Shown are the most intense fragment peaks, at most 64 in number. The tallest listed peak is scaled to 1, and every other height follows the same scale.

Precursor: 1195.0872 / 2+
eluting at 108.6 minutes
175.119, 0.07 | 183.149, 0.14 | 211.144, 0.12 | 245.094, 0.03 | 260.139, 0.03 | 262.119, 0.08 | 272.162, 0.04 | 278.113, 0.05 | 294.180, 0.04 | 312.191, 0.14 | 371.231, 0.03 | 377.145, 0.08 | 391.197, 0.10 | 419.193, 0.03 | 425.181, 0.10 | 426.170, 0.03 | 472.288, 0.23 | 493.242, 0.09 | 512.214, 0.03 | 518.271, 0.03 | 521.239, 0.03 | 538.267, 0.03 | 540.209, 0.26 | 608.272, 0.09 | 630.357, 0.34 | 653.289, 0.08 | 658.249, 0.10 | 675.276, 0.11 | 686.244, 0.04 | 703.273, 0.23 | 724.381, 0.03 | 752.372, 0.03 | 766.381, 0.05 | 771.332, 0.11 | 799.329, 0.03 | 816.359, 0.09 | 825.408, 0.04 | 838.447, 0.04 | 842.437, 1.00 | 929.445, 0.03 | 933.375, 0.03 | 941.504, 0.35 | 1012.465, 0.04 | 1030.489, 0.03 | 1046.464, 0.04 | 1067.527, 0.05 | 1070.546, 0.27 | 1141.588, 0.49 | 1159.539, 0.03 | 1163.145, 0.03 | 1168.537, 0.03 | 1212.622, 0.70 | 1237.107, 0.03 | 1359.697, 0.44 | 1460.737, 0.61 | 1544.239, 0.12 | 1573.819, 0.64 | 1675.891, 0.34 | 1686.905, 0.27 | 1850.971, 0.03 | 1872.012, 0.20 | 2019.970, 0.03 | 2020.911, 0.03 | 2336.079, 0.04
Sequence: YDFNYILTFAAEVPDSAPISR (near certain)
Theoretical neutral mass: 2388.1638 Da
Error: -1.6 ppm
Share of listed intensity explained: 78%
Protein match: Glucans biosynthesis protein G (Pden_1314, A1B1M5)
Protein's organism: Paracoccus denitrificans
Measured neutral mass: 2388.160 Da
Matched peaks:
175.119, 0.07 y1 | 183.149, 0.14 internal-PI-28 | 211.144, 0.12 internal-PI | 245.094, 0.03 ? | 260.139, 0.03 ? | 262.119, 0.08 internal-FN | 272.162, 0.04 ? | 278.113, 0.05 internal-NY | 294.180, 0.04 ? | 312.191, 0.14 ? | 371.231, 0.03 ? | 377.145, 0.08 internal-DFN | 391.197, 0.10 internal-NYI | 419.193, 0.03 internal-FAAE | 425.181, 0.10 internal-FNY | 426.170, 0.03 b3 | 472.288, 0.23 y4 | 493.242, 0.09 ? | 512.214, 0.03 a4 | 518.271, 0.03 ? | 521.239, 0.03 ? | 538.267, 0.03 internal-FNYI | 540.209, 0.26 b4 | 608.272, 0.09 ? | 630.357, 0.34 y6 | 653.289, 0.08 ? | 658.249, 0.10 ? | 675.276, 0.11 a5 | 686.244, 0.04 b5-17 | 703.273, 0.23 b5 | 724.381, 0.03 ? | 752.372, 0.03 ? | 766.381, 0.05 ? | 771.332, 0.11 ? | 799.329, 0.03 b6-17 | 816.359, 0.09 b6 | 825.408, 0.04 y8-17 | 838.447, 0.04 ? | 842.437, 1.00 y8 | 929.445, 0.03 b7 | 933.375, 0.03 ? | 941.504, 0.35 y9 | 1012.465, 0.04 ? | 1030.489, 0.03 b8 | 1046.464, 0.04 ? | 1067.527, 0.05 ? | 1070.546, 0.27 y10 | 1141.588, 0.49 y11 | 1159.539, 0.03 b9-18 | 1163.145, 0.03 ? | 1168.537, 0.03 ? | 1212.622, 0.70 y12 | 1237.107, 0.03 ? | 1359.697, 0.44 y13 | 1460.737, 0.61 y14 | 1544.239, 0.12 ? | 1573.819, 0.64 y15 | 1675.891, 0.34 ? | 1686.905, 0.27 y16 | 1850.971, 0.03 ? | 1872.012, 0.20 ? | 2019.970, 0.03 ? | 2020.911, 0.03 ? | 2336.079, 0.04 ?

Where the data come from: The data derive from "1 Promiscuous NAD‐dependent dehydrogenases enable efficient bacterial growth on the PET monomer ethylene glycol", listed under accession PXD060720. Sample origin: Paracoccus denitrificans SD1. The study asks which enzymes let Paracoccus denitrificans grow on the PET monomer ethylene glycol. Label-free whole-cell proteomics compared cells grown on ethylene glycol with cells grown on glyoxylate, and also profiled laboratory-evolved strains grown on ethylene glycol. Sample conditions: material: cells. Peptides were generated by digestion with trypsin. Data were collected with HCD fragmentation on Orbitrap Exploris 480.